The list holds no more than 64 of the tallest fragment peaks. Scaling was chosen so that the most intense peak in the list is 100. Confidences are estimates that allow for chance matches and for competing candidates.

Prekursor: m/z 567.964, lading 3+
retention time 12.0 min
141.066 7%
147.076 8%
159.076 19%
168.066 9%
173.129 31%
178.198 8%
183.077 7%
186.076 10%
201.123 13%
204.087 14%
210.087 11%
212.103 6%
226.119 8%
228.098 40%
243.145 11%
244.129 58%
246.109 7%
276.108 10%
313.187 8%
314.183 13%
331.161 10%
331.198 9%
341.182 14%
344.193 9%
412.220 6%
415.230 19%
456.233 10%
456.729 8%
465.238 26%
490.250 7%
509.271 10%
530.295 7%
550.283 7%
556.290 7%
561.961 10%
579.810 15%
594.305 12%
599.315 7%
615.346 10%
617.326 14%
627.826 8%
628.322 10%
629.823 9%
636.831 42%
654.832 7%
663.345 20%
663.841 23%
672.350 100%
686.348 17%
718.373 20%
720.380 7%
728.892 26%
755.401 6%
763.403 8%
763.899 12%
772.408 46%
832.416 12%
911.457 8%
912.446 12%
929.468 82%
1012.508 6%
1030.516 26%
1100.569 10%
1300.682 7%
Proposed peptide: GTSLANKTPNTSKASPQ
Reliability: 0.99
PTMs: none
Theoretical neutral mass: 1700.8693 Da
Bond coverage: 15 of 16
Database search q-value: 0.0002
Observed mass: 1700.870 Da
Stretches of unproven order: G1-T2
Assignments:
141.066 7% <b2-H2O>
147.076 8% <y1>
159.076 19% <b2>
168.066 9% <n/a>
173.129 31% <int(SL-CO)>
178.198 8% <n/a>
183.077 7% <n/a>
186.076 10% <n/a>
201.123 13% <int(SL)>
204.087 14% <n/a>
210.087 11% <n/a>
212.103 6% <int(PN)>
226.119 8% <y2-H2O>
228.098 40% <b3-H2O>
243.145 11% <int(NK)>
244.129 58% <y2>
246.109 7% <b3>
276.108 10% <n/a>
313.187 8% <n/a>
314.183 13% <int(ANK)>
331.161 10% <y3>
331.198 9% <n/a>
341.182 14% <b4-H2O>
344.193 9% <int(NKT)>
412.220 6% <b5-H2O>
415.230 19% <int(ANKT)>
456.233 10% <y9-H2O++>
456.729 8% <y9-NH3++>
465.238 26% <y9++>
490.250 7% <n/a>
509.271 10% <n/a>
530.295 7% <y5>
550.283 7% <n/a>
556.290 7% <n/a>
561.961 10% <precursor-H2O+++>
579.810 15% <y11++>
594.305 12% <n/a>
599.315 7% <y6-H2O>
615.346 10% <n/a>
617.326 14% <y6>
627.826 8% <y12-H2O++>
628.322 10% <y12-NH3++>
629.823 9% <n/a>
636.831 42% <y12++>
654.832 7% <n/a>
663.345 20% <y13-H2O++>
663.841 23% <y13-NH3++>
672.350 100% <y13++>
686.348 17% <n/a>
718.373 20% <y7>
720.380 7% <y14-NH3++>
728.892 26% <y14++>
755.401 6% <b8-H2O>
763.403 8% <y15-H2O++>
763.899 12% <y15-NH3++>
772.408 46% <y15++>
832.416 12% <y8>
911.457 8% <y9-H2O>
912.446 12% <y9-NH3>
929.468 82% <y9>
1012.508 6% <y10-H2O>
1030.516 26% <y10>
1100.569 10% <n/a>
1300.682 7% <b13>

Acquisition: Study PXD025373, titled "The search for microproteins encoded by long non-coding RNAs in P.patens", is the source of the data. Species of origin: Physcomitrium patens. Sample details: material: gametophore; extract: endogenous peptides. Enzyme field: none; sample not digested. How were the spectra acquired? On Q Exactive HF, using HCD.